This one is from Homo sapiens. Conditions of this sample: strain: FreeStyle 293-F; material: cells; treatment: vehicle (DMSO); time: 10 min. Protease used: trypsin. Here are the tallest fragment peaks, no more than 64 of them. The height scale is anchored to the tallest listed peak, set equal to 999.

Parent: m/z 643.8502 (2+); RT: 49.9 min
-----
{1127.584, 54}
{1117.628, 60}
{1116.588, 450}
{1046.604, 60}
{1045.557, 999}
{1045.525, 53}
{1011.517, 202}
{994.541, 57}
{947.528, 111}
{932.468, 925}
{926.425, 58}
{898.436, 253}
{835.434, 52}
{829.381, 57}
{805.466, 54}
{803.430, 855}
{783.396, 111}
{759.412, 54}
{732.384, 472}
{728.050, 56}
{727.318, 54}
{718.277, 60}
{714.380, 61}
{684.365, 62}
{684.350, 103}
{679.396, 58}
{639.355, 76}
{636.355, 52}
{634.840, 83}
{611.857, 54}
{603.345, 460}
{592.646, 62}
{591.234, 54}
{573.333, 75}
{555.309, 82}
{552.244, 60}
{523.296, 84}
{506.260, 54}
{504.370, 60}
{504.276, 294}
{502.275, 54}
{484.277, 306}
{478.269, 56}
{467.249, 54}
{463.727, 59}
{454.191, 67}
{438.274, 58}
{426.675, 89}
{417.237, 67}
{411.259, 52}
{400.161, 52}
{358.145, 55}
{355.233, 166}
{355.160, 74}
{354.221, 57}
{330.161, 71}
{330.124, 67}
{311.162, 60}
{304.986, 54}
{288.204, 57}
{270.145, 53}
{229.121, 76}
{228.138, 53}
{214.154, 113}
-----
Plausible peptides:
1. (cam)-LALEAEVSELR, probability 90%
Molecular formula: C55H95N15O20; Mass error: -1.5 ppm; Share of listed intensity explained: 62%; Cleavages seen: 9 of 10; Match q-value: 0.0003; Precursor neutral mass: 1285.686 Da
Annotated peaks: y_9 at 1045.557, y_8 at 932.468, y_7 at 803.430, y_6 at 732.384, y_5 at 603.345, y_10 at 1116.588, b_4 at 484.277, y_4 at 504.276, b_3 at 355.233, a_2 at 214.154, b_6 at 684.350, p-H2O++ at 634.840, b_5 at 555.309, y_3 at 417.237, y_6-H2O at 714.380, y_2 at 288.204